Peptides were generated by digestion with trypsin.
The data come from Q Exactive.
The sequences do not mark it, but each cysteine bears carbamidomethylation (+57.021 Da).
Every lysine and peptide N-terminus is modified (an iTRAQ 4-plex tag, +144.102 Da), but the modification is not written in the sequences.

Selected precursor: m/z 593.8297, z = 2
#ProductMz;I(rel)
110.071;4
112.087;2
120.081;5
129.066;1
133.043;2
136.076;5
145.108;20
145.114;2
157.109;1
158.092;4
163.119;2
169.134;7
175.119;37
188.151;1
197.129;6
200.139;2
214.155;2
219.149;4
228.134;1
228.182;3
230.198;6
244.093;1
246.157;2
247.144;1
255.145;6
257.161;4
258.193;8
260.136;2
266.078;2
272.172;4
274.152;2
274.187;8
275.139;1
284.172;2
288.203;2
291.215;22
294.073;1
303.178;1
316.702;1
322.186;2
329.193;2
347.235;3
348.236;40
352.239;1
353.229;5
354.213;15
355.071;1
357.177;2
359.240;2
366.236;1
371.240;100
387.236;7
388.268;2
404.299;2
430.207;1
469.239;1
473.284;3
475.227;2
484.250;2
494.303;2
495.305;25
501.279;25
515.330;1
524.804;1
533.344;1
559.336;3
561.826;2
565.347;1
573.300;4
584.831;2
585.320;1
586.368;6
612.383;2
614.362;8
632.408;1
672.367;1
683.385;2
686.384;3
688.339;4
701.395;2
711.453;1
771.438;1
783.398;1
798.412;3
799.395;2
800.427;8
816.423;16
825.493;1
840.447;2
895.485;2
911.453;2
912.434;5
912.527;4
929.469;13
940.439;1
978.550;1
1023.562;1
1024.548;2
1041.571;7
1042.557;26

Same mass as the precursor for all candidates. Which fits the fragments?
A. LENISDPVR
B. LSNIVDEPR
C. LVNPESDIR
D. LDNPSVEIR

A. Totals of matched b and y ions: 13 for A, 4 for B, 4 for C and 4 for D.

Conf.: near certain, 99%
Fragment ions:
- 371.240: y3
- 175.119: y1
- 501.279: b3
- 145.108: whole tag
- 816.423: b6
- 354.213: y3-NH3
- 929.469: y8
- 274.187: y2
- 800.427: y7
- 258.193: b1
- 614.362: b4
- 169.134: PV-CO internal
- 387.236: b2
- 586.368: a4
- 197.129: PV internal
- 230.198: a1
- 912.434: y8-NH3
- 353.229: y3-H2O
- 158.092: y1-NH3
- 257.161: y2-NH3
- 573.300: y5
- 798.412: b6-H2O
- 686.384: y6
- 473.284: a3
- 683.385: b5-H2O
- 799.395: b6-NH3
- 357.177: ENI internal
- 701.395: b5
- 359.240: a2
- 200.139: NI-CO internal
- 911.453: y8-H2O
- 484.250: b3-NH3
- 584.831: precursor-H2O++
- 112.087: R-NH3 immonium
- 783.398: y7-NH3
- 157.109: y1-H2O
- 469.239: y4-NH3
- 585.320: precursor-NH3++
- 228.134: NI internal
- 244.093: EN internal